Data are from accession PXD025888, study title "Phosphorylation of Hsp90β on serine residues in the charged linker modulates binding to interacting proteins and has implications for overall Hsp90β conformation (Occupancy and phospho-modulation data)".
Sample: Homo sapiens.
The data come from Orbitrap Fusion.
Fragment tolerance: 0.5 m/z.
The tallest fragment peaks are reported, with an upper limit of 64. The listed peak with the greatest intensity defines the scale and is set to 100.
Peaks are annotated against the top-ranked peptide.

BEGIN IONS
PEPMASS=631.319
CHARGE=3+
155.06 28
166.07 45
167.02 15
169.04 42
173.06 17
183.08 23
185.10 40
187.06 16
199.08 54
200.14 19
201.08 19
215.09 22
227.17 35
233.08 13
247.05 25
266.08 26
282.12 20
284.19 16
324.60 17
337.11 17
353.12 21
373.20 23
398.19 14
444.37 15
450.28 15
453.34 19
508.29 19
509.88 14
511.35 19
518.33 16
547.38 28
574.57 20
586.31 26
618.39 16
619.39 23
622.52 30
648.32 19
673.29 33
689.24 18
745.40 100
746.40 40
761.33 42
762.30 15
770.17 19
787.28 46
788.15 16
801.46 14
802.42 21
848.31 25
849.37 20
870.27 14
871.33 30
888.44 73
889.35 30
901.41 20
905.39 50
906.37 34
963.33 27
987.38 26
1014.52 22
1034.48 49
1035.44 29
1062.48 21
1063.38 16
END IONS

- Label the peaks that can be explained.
  169.04  b2
185.10  y1
266.08  b3
337.11  b4
453.34  b10^2+
547.38  b6
586.31  y5
618.39  b7
673.29  y6
745.40  b16-H2O^2+
787.28  y7
788.15  y7 iso1
871.33  y8-NH3
888.44  y8
889.35  y8 iso1
905.39  b10
906.37  b10 iso1
987.38  y9

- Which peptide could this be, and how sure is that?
  - APPAPLAASEVTNSNSAER[+10.0083] (99%)

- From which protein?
  Inner nuclear membrane protein Man1 (LEMD3, Q9Y2U8), residues 172 to 190.